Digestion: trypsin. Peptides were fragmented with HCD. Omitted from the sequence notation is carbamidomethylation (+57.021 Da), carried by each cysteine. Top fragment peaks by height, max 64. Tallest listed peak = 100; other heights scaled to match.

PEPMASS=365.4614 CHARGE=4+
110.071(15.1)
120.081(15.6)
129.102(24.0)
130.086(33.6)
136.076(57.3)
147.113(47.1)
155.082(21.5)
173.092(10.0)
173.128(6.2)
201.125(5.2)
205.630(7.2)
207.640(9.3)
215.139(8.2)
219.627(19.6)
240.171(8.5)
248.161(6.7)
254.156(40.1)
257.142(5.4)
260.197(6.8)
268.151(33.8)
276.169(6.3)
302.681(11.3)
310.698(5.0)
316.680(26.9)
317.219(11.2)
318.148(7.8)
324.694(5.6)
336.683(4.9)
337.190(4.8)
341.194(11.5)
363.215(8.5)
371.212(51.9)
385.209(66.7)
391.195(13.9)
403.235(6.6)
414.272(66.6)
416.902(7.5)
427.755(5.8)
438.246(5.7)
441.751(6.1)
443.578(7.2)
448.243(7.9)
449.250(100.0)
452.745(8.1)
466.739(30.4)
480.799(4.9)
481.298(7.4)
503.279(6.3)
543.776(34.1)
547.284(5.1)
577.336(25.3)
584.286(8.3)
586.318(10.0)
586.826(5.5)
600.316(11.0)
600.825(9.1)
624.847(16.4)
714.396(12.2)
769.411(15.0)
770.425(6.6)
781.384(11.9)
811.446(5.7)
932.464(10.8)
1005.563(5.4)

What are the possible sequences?
LPSRPPPHYPGIK
Certainty: 99%

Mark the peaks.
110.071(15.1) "immonium H"
120.081(15.6) "unassigned"
129.102(24.0) "y1-H2O"
130.086(33.6) "y1-NH3"
136.076(57.3) "immonium Y"
147.113(47.1) "y1"
155.082(21.5) "internal PG"
173.092(10.0) "unassigned"
173.128(6.2) "unassigned"
201.125(5.2) "unassigned"
205.630(7.2) "unassigned"
207.640(9.3) "y4(2+)"
215.139(8.2) "unassigned"
219.627(19.6) "unassigned"
240.171(8.5) "unassigned"
248.161(6.7) "unassigned"
254.156(40.1) "unassigned"
257.142(5.4) "unassigned"
260.197(6.8) "y2"
268.151(33.8) "unassigned"
276.169(6.3) "b5(2+)"
302.681(11.3) "unassigned"
310.698(5.0) "unassigned"
316.680(26.9) "unassigned"
317.219(11.2) "y3"
318.148(7.8) "unassigned"
324.694(5.6) "b6(2+)"
336.683(4.9) "unassigned"
337.190(4.8) "y12(4+)"
341.194(11.5) "internal PSR"
363.215(8.5) "unassigned"
371.212(51.9) "unassigned"
385.209(66.7) "unassigned"
391.195(13.9) "unassigned"
403.235(6.6) "unassigned"
414.272(66.6) "y4"
416.902(7.5) "y11(3+)"
427.755(5.8) "unassigned"
438.246(5.7) "b12(3+)"
441.751(6.1) "b8(2+)"
443.578(7.2) "unassigned"
448.243(7.9) "unassigned"
449.250(100.0) "y12(3+)"
452.745(8.1) "unassigned"
466.739(30.4) "unassigned"
480.799(4.9) "unassigned"
481.298(7.4) "unassigned"
503.279(6.3) "y9(2+)"
543.776(34.1) "unassigned"
547.284(5.1) "unassigned"
577.336(25.3) "y5"
584.286(8.3) "unassigned"
586.318(10.0) "unassigned"
586.826(5.5) "unassigned"
600.316(11.0) "b11(2+)"
600.825(9.1) "unassigned"
624.847(16.4) "y11(2+)"
714.396(12.2) "y6"
769.411(15.0) "unassigned"
770.425(6.6) "unassigned"
781.384(11.9) "unassigned"
811.446(5.7) "y7"
932.464(10.8) "unassigned"
1005.563(5.4) "y9"